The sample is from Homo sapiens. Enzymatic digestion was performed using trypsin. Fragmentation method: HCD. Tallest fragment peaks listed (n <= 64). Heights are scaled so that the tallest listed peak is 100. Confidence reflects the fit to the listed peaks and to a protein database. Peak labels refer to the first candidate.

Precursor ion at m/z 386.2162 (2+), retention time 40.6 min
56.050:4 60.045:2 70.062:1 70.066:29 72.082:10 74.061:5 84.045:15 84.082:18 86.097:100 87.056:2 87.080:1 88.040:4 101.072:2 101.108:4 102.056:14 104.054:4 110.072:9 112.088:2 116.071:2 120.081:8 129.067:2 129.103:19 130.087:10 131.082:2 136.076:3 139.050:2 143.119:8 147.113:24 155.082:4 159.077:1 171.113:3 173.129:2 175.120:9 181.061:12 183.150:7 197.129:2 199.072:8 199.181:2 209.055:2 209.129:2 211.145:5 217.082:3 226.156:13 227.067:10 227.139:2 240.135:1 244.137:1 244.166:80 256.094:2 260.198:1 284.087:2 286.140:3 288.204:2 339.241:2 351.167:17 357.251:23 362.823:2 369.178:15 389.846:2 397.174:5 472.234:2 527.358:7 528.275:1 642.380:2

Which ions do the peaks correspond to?
70.066 is imm(P) | 84.045 is imm(E-H2O) | 84.082 is imm(K-NH3) | 86.097 is imm(L/I) | 88.040 is imm(D) | 101.108 is imm(K) | 102.056 is a1 | 129.103 is y1-H2O | 130.087 is y1-NH3 | 143.119 is internal GL-CO | 147.113 is y1 | 171.113 is internal GL | 183.150 is internal LP-CO | 211.145 is internal LP | 217.082 is a2 | 226.156 is y2-H2O | 227.067 is b2-H2O | 227.139 is y2-NH3 | 244.166 is y2 | 284.087 is b3-H2O | 286.140 is internal DGL | 339.241 is y3-H2O | 357.251 is y3 | 397.174 is b4-H2O | 527.358 is y5 | 642.380 is y6

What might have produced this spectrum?
1) EDGLLPK	confident, 99%